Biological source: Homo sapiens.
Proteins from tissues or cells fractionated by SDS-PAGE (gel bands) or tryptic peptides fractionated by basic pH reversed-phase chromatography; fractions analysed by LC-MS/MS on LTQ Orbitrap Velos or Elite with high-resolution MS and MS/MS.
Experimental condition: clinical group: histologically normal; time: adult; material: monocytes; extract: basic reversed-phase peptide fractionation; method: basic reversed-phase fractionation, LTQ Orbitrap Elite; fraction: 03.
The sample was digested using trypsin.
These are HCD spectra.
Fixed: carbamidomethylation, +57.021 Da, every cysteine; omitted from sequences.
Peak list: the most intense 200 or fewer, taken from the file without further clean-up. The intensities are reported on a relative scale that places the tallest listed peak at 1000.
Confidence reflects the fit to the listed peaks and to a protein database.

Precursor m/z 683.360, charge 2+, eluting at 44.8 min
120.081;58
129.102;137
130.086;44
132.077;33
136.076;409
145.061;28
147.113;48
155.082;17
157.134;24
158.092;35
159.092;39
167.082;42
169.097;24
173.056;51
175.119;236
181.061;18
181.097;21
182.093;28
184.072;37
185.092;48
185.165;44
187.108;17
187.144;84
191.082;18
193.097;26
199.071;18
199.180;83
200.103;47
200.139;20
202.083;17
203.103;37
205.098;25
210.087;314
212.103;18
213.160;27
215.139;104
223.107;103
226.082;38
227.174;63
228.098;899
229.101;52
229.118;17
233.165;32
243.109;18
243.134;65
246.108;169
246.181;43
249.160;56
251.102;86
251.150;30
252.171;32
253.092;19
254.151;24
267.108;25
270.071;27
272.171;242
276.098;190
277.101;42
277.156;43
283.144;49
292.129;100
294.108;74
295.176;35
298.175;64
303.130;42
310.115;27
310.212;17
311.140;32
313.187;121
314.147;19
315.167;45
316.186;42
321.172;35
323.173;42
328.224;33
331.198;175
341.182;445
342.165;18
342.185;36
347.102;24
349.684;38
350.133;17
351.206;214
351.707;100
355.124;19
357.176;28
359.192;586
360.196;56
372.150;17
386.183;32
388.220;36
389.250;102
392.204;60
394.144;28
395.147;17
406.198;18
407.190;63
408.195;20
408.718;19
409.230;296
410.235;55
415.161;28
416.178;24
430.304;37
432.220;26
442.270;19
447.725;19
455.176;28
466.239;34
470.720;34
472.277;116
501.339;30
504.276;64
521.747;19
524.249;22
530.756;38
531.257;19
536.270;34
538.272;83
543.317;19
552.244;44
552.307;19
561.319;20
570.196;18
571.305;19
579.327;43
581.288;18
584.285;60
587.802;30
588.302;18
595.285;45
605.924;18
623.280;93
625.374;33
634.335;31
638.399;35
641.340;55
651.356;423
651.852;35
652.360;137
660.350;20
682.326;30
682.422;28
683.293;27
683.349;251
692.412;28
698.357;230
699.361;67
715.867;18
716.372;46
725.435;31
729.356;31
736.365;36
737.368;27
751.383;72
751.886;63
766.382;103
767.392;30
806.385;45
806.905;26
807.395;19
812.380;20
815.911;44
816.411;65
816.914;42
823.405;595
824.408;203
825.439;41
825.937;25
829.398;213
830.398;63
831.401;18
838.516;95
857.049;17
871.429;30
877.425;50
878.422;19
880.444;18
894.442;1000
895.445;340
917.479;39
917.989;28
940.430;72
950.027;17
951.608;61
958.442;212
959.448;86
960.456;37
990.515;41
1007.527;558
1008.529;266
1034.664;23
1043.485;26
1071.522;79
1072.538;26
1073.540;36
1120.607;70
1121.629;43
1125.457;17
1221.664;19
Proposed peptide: (carb)-TTLLAGDIEHPR
Match confidence: 99%
PTMs: carbamylation on the N-terminus
Elemental formula: C58H96N18O20
Theoretical neutral mass: 1364.7048 Da
Cleavages seen: 11 of 11
Species: Homo sapiens
Neutral mass: 1364.705 Da
Order taken from the database: none
Peak assignments: 175.119 -> y1, 272.171 -> y2, 409.230 -> y3, 538.272 -> y4, 651.356 -> y5, 766.382 -> y6, 823.405 -> y7, 894.442 -> y8, 447.725 -> y8^2+, 1007.527 -> y9, 1120.607 -> y10, 1221.664 -> y11, 145.061 -> b1, 246.108 -> b2, 359.192 -> b3, 472.277 -> b4, 543.317 -> b5, 158.092 -> y1-NH3, 392.204 -> y3-NH3, 634.335 -> y5-NH3, 806.385 -> y7-NH3, 228.098 -> b2-H2O, 341.182 -> b3-H2O, 331.198 -> a3, 173.056 -> internal-GD, 187.144 -> internal-TL-CO, 199.180 -> internal-LL-CO, 215.139 -> internal-TL, 227.174 -> internal-LL, 229.118 -> internal-DI, 243.134 -> internal-IE, 267.108 -> internal-EH, 310.212 -> internal-TLL-H2O, 328.224 -> internal-TLL, 357.176 -> internal-LAGD, 229.101 -> b2-H2O 13C, 342.185 -> b3-H2O 13C, 360.196 -> b3 13C, 410.235 -> y3 13C, 652.360 -> y5 13C, 767.392 -> y6 13C, 807.395 -> y7-NH3 13C, 824.408 -> y7 13C, 895.445 -> y8 13C, 1008.529 -> y9 13C